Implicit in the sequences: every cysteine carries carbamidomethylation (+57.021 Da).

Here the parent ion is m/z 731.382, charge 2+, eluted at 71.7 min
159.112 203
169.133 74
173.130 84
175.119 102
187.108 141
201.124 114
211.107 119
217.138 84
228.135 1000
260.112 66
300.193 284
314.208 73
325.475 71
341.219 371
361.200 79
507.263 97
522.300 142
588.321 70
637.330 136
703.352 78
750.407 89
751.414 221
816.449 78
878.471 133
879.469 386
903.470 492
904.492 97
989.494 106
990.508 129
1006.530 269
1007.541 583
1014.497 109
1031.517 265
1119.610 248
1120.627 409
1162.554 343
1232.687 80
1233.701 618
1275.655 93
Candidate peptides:
1. SVIMQSLDNLWR | 99%
Calculated mass: 1460.7446 Da
Backbone bonds with an ion: 9 of 11
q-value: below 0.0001
Protein: Protein translocase subunit SecA (secA, Q57AV4)
Protein positions: 760-771
Measured neutral mass: 1460.749 Da
Peak labels: 175.119 y1, 361.200 y2, 588.321 y4, 703.352 y5, 816.449 y6, 903.470 y7, 1031.517 y8, 1162.554 y9, 1275.655 y10, 187.108 b2, 300.193 b3, 1014.497 y8-NH3, 507.263 y8-H2O++, 159.112 a2

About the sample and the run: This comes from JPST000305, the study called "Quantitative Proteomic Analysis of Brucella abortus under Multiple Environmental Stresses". This sample is of Brucella abortus origin. Protease: trypsin. Source instrument: Q Exactive.